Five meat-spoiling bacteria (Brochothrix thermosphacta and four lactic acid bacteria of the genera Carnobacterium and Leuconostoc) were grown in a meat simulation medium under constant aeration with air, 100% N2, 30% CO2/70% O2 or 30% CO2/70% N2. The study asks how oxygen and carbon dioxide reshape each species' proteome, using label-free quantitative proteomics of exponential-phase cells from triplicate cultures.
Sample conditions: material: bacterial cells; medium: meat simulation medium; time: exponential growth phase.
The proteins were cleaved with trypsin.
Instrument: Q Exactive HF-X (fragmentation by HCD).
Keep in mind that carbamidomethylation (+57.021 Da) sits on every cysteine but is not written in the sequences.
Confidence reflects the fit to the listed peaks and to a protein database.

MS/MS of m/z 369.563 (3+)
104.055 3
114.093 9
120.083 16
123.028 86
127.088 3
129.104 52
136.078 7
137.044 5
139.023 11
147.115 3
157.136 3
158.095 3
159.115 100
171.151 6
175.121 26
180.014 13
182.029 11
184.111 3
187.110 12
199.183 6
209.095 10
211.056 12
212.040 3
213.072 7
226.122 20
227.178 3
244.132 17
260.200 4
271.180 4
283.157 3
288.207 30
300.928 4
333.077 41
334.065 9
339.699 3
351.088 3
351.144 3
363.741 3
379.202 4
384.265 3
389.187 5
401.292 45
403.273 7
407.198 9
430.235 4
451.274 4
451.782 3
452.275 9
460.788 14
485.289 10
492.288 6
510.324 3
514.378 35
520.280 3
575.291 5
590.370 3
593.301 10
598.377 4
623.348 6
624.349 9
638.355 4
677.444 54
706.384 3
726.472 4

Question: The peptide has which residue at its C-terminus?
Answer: R, that is, arginine.

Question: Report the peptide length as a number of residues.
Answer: It contains 9 residues.

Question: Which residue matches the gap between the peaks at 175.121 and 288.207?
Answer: The step is 113.086; leucine or isoleucine (L/I) has residue mass 113.084 and matches it.

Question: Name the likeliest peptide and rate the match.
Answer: SVDKYLLIR (high, 99%)

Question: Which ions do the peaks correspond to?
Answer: 175.121 y1 | 288.207 y2 | 401.292 y3 | 514.378 y4 | 677.444 y5 | 403.273 y6²⁺ | 460.788 y7²⁺ | 510.324 y8²⁺ | 187.110 b2 | 430.235 b4 | 593.301 b5 | 706.384 b6 | 158.095 y1-NH3 | 271.180 y2-NH3 | 384.265 y3-NH3 | 451.782 y7-H2O²⁺ | 452.275 y7-NH3²⁺ | 575.291 b5-H2O | 159.115 a2 | 199.183 LL-CO internal | 227.178 LL internal | 244.132 DK internal | 407.198 DKY internal | 520.280 DKYL internal | 136.078 Imm-Y

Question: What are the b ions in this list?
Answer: b2, b4, b5 and b6.

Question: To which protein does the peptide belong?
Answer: Isoleucine--tRNA ligase (ileS, A0AAW9KAK8, Carnobacterium maltaromaticum), residues 674 to 682.

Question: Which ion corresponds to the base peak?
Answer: m/z 159.115 is a2: the first 2 residues (SV), charge 1+, minus CO.

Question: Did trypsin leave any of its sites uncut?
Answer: 1, C-terminal to K4.